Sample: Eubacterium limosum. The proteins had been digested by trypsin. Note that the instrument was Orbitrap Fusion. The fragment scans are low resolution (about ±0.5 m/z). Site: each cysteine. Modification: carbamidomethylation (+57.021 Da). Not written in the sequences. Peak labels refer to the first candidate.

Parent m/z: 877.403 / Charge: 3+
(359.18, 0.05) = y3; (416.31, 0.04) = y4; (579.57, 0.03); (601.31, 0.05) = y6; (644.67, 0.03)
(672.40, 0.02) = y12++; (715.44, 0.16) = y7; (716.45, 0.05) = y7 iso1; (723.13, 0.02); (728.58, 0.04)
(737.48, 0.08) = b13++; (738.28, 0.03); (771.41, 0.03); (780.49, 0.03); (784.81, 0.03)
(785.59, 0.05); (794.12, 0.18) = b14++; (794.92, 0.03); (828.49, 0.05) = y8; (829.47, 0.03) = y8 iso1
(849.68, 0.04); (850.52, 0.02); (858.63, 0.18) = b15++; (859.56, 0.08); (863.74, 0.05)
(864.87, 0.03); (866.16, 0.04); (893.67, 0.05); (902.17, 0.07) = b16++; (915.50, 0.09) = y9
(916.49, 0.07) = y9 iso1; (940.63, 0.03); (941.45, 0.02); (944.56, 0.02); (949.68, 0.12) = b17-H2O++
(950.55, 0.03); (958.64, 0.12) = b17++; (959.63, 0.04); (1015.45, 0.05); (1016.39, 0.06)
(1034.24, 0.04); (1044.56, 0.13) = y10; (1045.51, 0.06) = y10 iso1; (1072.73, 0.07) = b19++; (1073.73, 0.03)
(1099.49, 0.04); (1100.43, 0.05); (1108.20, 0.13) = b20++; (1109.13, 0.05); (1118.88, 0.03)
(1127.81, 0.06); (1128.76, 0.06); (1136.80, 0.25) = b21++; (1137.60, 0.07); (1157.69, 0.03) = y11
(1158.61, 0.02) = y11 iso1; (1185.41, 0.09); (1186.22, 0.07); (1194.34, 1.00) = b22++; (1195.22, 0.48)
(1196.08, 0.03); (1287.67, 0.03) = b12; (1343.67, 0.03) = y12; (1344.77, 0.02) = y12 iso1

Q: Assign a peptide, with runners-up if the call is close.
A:
1. IHLSDACGSQSMWIESLNNAGDPK	99%

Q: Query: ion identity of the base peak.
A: mz=1194.34; ion=b22++; description=the first 22 residues (IHLSDACGSQSMWIESLNNAGD), charge 2+

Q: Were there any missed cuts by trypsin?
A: Count: 0.